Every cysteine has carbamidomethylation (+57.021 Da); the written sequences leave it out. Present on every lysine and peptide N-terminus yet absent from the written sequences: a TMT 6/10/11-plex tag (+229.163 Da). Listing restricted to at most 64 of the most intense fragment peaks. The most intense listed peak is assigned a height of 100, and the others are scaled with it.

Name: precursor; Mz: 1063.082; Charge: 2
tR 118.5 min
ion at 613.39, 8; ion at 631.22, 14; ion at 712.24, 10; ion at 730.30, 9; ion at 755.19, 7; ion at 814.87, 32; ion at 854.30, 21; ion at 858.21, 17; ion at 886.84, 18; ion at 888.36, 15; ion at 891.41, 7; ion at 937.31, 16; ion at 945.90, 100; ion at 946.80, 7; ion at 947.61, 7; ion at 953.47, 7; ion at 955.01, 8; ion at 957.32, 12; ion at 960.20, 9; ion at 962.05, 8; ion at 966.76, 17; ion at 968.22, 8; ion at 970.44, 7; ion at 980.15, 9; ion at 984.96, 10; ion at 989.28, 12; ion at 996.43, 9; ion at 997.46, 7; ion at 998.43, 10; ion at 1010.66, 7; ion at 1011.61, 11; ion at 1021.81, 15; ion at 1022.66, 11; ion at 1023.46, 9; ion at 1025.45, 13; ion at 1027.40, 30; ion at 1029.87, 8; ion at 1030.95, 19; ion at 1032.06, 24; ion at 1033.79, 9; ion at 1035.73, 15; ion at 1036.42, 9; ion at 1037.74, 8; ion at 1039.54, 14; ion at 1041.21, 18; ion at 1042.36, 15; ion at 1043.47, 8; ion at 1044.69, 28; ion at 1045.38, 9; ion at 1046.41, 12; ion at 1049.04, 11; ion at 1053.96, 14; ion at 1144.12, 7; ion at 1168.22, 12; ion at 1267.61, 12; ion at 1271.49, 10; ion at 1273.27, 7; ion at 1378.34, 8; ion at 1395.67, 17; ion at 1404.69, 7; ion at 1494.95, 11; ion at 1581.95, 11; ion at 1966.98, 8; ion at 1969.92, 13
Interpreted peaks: 854.30 y5+ | 1267.61 y9+ | 1395.67 y10+ +Q | 1581.95 y12+ +SV | 891.41 y14++ +SI | 631.22 b5+ | 730.30 b6+ +V | 858.21 b7+ +Q | 957.32 b8+ +V | 1271.49 b11+ +NSI | 814.87 b12++ +K | 888.36 b13++ +F | 945.90 b14++ +D | 1036.42 y7-H2O+ | 613.39 b5-H2O+ | 712.24 b6-H2O+ | 1053.96 prec-H2O++
Best match: GGSISVQVNSIKFDSE
Confidence: high, 99%
Not ruled out: none
Mods: only the fixed ones
Elemental formula: C87[13C]8H155N21[15N]2O31
Theoretical neutral mass: 2124.1468 Da
Explained intensity: 37%
Bond coverage: 10 of 15
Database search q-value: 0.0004
Protein match: Nucleolar and coiled-body phosphoprotein 1 (NOLC1, Q14978)
Location: 684-699
Residues whose order the peaks leave open: G1-G2, S3-I4, N9-I11, S15-E16

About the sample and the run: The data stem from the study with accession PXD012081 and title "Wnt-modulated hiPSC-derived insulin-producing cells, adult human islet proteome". Biological source: Homo sapiens. Conditions of this sample: run type: fraction series; material: hiPSC-derived pancreatic endocrine cells and adult pancreatic islets (mixed in TMT pool); extract: basic pH reversed-phase peptide fraction. The proteins underwent trypsin digestion. MS2 spectra: CID, acquired on Orbitrap Fusion. Low-resolution MS/MS; allow 0.5 m/z on fragment masses.